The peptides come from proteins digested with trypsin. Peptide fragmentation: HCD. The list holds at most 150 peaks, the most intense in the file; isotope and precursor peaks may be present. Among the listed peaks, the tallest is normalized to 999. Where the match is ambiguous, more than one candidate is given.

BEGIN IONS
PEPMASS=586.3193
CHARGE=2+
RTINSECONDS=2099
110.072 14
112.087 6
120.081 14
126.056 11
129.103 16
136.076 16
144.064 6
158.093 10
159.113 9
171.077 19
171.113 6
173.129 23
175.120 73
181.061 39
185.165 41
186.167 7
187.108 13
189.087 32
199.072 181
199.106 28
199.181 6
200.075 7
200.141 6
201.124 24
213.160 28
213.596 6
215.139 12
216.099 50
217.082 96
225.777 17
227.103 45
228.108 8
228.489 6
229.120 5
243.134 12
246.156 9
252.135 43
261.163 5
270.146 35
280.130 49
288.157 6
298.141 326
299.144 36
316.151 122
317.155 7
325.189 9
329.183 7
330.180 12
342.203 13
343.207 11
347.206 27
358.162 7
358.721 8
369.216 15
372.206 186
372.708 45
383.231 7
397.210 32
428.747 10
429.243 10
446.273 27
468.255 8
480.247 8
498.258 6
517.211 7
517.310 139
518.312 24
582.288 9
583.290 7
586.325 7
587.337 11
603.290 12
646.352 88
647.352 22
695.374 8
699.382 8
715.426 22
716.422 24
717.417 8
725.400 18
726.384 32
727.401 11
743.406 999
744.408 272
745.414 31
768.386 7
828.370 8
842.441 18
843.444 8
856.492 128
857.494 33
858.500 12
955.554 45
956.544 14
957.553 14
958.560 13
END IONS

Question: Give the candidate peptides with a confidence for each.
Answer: ESVLPEAVTAR (0.99)

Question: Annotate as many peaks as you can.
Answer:
112.09: immonium R-NH3
158.09: y1-NH3
159.11: int. SV-CO
171.11: int. AV
173.13: int. VT-CO
175.12: y1
187.11: int. SV
189.09: a2
199.07: b2-H2O
199.11: int. PE-CO
200.08: b2-H2O iso1
201.12: int. VT
217.08: b2
227.10: int. PE
228.11: int. PE iso1
246.16: y2
288.16: a3
298.14: b3-H2O
299.14: b3-H2O iso1
316.15: b3
317.16: b3 iso1
330.18: y3-NH3
347.21: y3
372.21: y7^2
372.71: y7^2 iso1
397.21: int. PEAV
428.75: y8^2
446.27: y4
498.26: int. PEAVT
517.31: y5
518.31: y5 iso1
646.35: y6
647.35: y6 iso1
725.40: y7-H2O
726.38: y7-NH3
743.41: y7
744.41: y7 iso1
745.41: y7 iso2
856.49: y8
857.49: y8 iso1
858.50: y8 iso2
955.55: y9
Another precursor seems to contribute: LVEIPFKPAR (2+), giving b2 213.16, b3 342.20, y3 343.21, y6 715.43, y8 957.55